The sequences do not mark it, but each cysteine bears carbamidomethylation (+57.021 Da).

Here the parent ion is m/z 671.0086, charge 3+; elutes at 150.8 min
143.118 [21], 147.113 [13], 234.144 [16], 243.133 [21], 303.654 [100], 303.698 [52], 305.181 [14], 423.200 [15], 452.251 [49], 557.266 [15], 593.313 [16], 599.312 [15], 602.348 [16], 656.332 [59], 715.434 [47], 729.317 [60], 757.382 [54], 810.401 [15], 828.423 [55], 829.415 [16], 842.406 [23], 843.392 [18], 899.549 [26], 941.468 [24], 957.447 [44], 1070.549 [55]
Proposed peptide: WAADGVEIVLEATGFFASK (confidence 99%)
Elemental formula: C94H139N21O28
Intensity explained: 57%
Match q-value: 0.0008
Identified fragments:
729.32 → b7+
656.33 → y6+
1070.55 → y10+
828.42 → y8+
757.38 → y7+
452.25 → y4+
941.47 → b9+
842.41 → b8+
243.13 → EI internal
234.14 → y2+
599.31 → y5+
423.20 → GFFA internal
810.40 → y8-H2O+
305.18 → y3+
147.11 → y1+

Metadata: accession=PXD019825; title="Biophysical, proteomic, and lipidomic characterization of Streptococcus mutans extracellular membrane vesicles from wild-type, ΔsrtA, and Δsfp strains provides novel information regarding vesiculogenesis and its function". The analysed material came from Streptococcus mutans serotype C. Streptococcus mutans wild type and deletion mutants of sortase A and the 4'-phosphopantetheinyl transferase Sfp were compared. These runs are the proteomes of cytoplasmic membrane preparations from each strain. The design tests how the gene deletions change the membrane proteome. Recorded for this sample: material: cytoplasmic membrane; medium: Terleckyj defined medium; genotype: wild type. Digestion was done with trypsin. MS/MS acquired on Q Exactive HF.